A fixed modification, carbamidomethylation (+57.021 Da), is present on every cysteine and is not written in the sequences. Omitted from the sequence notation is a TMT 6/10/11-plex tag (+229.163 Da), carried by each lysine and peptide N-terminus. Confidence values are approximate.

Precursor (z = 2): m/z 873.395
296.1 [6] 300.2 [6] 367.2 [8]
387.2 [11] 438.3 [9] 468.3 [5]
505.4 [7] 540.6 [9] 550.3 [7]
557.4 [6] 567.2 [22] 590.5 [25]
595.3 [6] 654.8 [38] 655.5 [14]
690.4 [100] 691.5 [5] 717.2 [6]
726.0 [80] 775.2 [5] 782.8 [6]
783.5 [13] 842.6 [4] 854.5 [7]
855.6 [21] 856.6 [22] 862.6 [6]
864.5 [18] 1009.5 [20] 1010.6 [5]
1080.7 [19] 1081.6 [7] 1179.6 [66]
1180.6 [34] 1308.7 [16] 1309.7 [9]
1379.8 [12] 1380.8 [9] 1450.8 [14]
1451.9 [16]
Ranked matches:
* EMEENFAVEAANY	very strong, 99%
Molecular formula: C73[13C]4H113N16[15N]O27S | Protein: Vimentin (VIM, P08670) | Position in protein: 346-358 | Protein's organism: Homo sapiens
Identified fragments:
- y2, 296.1
- y3, 367.2
- y4, 438.3
- y5-NH3, 550.3
- y5, 567.2
- b5, 862.6
- prec-H2O^2, 864.5
- b6, 1009.5
- b6 M+1, 1010.6
- b7, 1080.7
- b7 M+1, 1081.6
- b8, 1179.6
- b8 M+1, 1180.6
- b9, 1308.7
- b9 M+1, 1309.7
- b10, 1379.8
- b10 M+1, 1380.8
- b11, 1450.8

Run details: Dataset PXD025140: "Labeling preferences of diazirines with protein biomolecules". This one is from Homo sapiens. Digestion protease: trypsin. Instrument: Orbitrap Fusion, CID. Expect fragment mass errors of up to 0.5 m/z.